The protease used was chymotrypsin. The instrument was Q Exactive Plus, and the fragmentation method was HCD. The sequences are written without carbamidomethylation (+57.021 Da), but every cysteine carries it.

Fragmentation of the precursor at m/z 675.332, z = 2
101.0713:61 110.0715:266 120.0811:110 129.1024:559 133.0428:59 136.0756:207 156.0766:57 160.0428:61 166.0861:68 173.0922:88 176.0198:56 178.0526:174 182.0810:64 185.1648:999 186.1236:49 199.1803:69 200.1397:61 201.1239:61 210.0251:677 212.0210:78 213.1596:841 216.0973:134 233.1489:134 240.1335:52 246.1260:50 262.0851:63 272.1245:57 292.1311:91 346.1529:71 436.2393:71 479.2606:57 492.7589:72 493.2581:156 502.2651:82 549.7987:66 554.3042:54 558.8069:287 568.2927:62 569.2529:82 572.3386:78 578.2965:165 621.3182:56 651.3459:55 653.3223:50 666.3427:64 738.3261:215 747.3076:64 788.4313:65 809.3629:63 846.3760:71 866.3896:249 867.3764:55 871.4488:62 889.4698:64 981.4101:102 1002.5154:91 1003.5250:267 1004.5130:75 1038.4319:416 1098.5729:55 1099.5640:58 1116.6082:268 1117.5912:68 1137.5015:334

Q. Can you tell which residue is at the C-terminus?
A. Leucine or isoleucine, written L/I.

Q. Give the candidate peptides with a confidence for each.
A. {"VIVGDGACGKTCL": "firm"}

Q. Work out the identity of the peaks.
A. 292.1311 is y2, 578.2965 is y5, 738.3261 is y6, 809.3629 is y7, 866.3896 is y8, 981.4101 is y9, 1038.4319 is y10, 1137.5015 is y11, 569.2529 is y11++, 213.1596 is b2, 185.1648 is a2, 272.1245 is int. VGD, 346.1529 is int. CGK, 133.0428 is Imm-C(cam)